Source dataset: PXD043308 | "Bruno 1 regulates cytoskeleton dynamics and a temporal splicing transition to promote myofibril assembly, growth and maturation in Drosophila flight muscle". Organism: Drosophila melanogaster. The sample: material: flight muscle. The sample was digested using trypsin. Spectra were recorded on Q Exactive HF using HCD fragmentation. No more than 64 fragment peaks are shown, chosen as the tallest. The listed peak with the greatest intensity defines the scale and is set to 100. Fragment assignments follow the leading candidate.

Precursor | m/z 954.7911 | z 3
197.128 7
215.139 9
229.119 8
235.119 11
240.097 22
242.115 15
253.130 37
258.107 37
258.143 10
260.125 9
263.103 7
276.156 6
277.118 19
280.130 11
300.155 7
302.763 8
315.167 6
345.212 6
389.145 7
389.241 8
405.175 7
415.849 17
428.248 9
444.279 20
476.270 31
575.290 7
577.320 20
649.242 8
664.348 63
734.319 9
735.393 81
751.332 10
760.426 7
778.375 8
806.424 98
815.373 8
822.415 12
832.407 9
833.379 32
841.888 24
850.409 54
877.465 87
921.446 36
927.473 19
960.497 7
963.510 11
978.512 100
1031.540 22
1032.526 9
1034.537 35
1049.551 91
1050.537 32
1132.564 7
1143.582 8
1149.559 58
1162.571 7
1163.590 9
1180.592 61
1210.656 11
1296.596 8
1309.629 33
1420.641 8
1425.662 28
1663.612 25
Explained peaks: 276.156 (y2+) | 389.241 (y3+) | 476.270 (y4+) | 577.320 (y5+) | 664.348 (y6+) | 735.393 (y7+) | 806.424 (y8+) | 877.465 (y9+) | 978.512 (y10+) | 1049.551 (y11+) | 1180.592 (y12+) | 1309.629 (y13+) | 315.167 (b2+) | 428.248 (b3+) | 751.332 (b5+) | 850.409 (b6+) | 921.446 (b7+) | 1034.537 (b8+) | 1149.559 (b9+) | 575.290 (b9++) | 1425.662 (b11+) | 841.888 (b13++) | 258.143 (y2-H2O+) | 960.497 (y10-H2O+) | 1031.540 (y11-H2O+) | 1032.526 (y11-NH3+) | 1162.571 (y12-H2O+) | 1420.641 (y14-NH3+) | 734.319 (b5-NH3+) | 832.407 (b6-H2O+) | 833.379 (b6-NH3+) | 822.415 (a6+) | 229.119 (LD internal) | 240.097 (EQ-H2O internal) | 242.115 (AST-H2O internal) | 258.107 (EQ internal) | 260.125 (AST internal) | 263.103 (DF internal) | 277.118 (FE internal) | 300.155 (ALD internal) | 405.175 (FEQ internal)
Ranking:
1. EK(+57.02)LC(+57.02)YVALDFEQEMATAAASTSLEK (confidence 0.65)
2. E(+57.02)KLC(+57.02)YVALDFEQEMATAAASTSLEK (confidence 0.10)
The site of the modification is ambiguous.